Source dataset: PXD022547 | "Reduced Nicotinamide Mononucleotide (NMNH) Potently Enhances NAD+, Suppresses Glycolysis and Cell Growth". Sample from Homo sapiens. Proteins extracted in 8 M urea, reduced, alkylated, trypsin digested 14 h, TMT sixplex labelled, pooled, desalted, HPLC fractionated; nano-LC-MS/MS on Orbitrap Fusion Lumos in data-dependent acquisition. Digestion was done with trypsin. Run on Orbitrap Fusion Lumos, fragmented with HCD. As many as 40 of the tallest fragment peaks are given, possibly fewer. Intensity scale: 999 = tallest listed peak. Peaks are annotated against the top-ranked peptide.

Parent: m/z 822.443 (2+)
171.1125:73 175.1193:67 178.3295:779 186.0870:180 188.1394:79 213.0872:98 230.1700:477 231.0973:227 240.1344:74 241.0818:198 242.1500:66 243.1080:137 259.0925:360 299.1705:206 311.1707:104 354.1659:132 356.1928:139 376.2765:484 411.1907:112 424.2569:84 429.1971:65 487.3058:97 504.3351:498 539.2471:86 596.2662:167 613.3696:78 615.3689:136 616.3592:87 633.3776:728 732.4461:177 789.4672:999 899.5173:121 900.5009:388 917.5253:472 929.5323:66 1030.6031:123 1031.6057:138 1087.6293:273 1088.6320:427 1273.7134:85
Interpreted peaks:
y1	376.2765
y2	504.3351
y3	633.3776
y4	732.4461
y5	789.4672
y6	917.5253
y7	1030.6031
y8	1087.6293
b2	259.0925
b4	429.1971
y2-NH3	487.3058
y3-H2O	615.3689
y6-H2O	899.5173
y6-NH3	900.5009
b2-H2O	241.0818
b3-H2O	354.1659
b4-H2O	411.1907
b5-H2O	539.2471
b6-H2O	596.2662
a2	231.0973
int(LG)	171.1125
int(GQ)	186.0870
int(LQ)	242.1500
int(GQG)	243.1080
int(LGQ)	299.1705
int(LGQG)	356.1928
cleaved tag	230.1700
y7+i	1031.6057
Proposed peptides:
1) EELGQGLQGVEQK[TMT6plex] 99%
PTMs: a TMT 6/10/11-plex tag on K13 | Formula: C67[13C]4H119N18[15N]O25 | Calculated mass: 1642.8729 Da | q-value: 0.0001 | Source protein: Cytoskeleton-associated protein 4 (CKAP4, Q07065) | Species: Homo sapiens